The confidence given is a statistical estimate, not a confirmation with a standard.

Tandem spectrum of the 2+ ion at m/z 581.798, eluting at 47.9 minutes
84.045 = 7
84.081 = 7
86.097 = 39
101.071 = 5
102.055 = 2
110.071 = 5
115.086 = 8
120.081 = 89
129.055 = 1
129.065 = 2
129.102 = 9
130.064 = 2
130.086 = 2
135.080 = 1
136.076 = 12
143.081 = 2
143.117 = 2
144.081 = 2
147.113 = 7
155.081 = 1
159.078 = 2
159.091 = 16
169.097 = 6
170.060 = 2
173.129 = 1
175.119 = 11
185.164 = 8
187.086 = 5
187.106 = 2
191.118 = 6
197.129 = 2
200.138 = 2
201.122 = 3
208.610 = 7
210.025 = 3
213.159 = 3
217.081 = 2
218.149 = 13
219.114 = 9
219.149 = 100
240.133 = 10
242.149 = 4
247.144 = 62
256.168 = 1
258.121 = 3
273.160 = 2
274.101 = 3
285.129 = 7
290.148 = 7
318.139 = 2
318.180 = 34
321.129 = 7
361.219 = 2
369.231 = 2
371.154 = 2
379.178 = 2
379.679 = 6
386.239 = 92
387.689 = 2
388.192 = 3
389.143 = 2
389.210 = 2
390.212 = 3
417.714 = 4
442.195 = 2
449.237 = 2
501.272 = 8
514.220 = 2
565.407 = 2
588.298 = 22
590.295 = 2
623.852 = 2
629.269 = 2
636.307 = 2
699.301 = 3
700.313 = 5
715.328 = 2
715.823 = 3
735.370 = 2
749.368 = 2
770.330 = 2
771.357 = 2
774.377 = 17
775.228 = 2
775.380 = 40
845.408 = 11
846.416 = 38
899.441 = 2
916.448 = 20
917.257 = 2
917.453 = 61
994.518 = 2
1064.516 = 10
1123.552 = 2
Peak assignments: 147.11: y1 +K; 218.15: y2 +A; 386.24: y4 +PA; 588.30: y6 +SD; 774.38: y7 +W; 387.69: y7++; 845.41: y8 +A; 916.45: y9 +A; 247.14: b2 +VF; 318.18: b3 +A; 129.10: y1-H2O; 130.09: y1-NH3; 200.14: y2-H2O; 201.12: y2-NH3; 379.18: y7-NH3++; 219.15: a2; 115.09: AA-CO internal; 143.08: AA internal; 169.10: PA internal; 191.12: FA-CO internal; 219.11: FA internal; 240.13: PAA internal; 258.12: AW internal; 290.15: FAA internal; 371.15: SDPA internal; 389.14: WSD internal; 84.08: imm. K-NH3; 120.08: imm. F; 159.09: imm. W
Candidate: VFAAWSDPAAK (99%)
Modified residues: none
Elemental formula: C55H79N13O15
Calculated monoisotopic mass: 1161.5819 Da
Intensity explained: 60%
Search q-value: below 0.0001
Species: Amycolatopsis mediterranei
Precursor neutral mass: 1161.581 Da

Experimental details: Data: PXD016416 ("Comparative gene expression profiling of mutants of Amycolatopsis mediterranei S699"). Organism of origin: Amycolatopsis mediterranei S699. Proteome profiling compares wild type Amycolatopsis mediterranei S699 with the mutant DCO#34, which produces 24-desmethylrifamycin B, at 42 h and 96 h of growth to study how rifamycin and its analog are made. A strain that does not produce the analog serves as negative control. Experimental condition: material: cells. Digestion was done with trypsin. MS/MS acquired on Q Exactive.